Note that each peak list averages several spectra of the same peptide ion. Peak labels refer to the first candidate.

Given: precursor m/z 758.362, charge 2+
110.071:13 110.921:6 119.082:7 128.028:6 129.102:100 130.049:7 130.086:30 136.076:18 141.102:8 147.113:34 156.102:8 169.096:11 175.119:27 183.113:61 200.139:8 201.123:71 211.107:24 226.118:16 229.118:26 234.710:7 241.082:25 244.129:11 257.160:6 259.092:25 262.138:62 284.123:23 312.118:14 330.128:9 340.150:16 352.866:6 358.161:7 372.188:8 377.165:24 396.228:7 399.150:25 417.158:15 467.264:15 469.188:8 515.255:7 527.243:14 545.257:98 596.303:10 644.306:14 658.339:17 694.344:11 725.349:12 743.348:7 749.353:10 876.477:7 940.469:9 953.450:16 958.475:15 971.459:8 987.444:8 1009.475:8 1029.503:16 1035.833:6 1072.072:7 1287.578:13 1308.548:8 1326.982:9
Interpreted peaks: 147.113 (y1) | 262.138 (y2) | 377.165 (y3) | 545.257 (y5) | 658.339 (y6) | 958.475 (y9) | 1029.503 (y10) | 515.255 (y10^2) | 644.306 (y12^2) | 229.118 (b2) | 358.161 (b3) | 971.459 (b9) | 129.102 (y1-H2O) | 130.086 (y1-NH3) | 244.129 (y2-H2O) | 527.243 (y5-H2O) | 940.469 (y9-H2O) | 211.107 (b2-H2O) | 340.150 (b3-H2O) | 469.188 (b4-H2O) | 953.450 (b9-H2O) | 201.123 (a2) | 749.353 (parent-H2O^2) | 141.102 (internal PA-CO) | 169.096 (internal PA) | 241.082 (internal EE-H2O) | 259.092 (internal EE) | 284.123 (internal PAD) | 312.118 (internal EEA-H2O) | 330.128 (internal EEA) | 372.188 (internal AGDK) | 399.150 (internal PADD)
Candidates, best first: {"Q[Deamidated]VEEAGDKLPADDK": 0.99}
Mods: deamidation on Q1; Formula: C63H102N16O27; Source protein: Chaperone protein DnaK (dnaK, P0A6Y8); Location: 549-562; Residues the ladder does not order: Q1-V2, G6-K8, P10-A11

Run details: Organism of origin: Escherichia coli. The data were collected using HCD fragmentation.